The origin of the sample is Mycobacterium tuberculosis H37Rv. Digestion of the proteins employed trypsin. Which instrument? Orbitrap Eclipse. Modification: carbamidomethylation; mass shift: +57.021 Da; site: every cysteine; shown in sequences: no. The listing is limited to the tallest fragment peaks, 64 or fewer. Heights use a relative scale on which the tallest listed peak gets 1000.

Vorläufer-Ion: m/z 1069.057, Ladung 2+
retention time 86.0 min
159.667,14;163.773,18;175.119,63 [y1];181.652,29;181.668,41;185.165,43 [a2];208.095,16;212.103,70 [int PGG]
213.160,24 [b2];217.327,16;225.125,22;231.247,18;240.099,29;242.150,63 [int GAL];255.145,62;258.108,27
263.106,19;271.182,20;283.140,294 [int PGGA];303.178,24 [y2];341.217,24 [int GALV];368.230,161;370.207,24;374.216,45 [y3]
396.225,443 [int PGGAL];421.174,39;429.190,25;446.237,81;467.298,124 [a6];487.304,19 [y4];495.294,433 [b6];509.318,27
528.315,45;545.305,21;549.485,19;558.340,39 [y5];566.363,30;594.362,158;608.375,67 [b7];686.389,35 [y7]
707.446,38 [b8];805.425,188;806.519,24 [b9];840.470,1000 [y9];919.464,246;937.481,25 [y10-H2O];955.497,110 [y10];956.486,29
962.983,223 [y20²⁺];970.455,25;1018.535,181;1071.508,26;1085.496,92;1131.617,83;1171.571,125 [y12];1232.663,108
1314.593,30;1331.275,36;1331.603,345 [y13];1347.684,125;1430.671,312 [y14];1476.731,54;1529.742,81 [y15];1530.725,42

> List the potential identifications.
IVPGGALVVCTDDPGGAALAQR (0.99)

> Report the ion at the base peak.
That peak, m/z 840.470, is y9: the last 9 residues (PGGAALAQR), charge 1+.

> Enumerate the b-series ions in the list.
b2, b6, b7, b8 and b9.

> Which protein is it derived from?
UDP-N-acetylmuramate--L-alanine ligase (murC, P9WJL7), residues 216 to 237.

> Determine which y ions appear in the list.
y1, y2, y3, y4, y5, y7, y9, y10, y12, y13, y14, y15 and y20.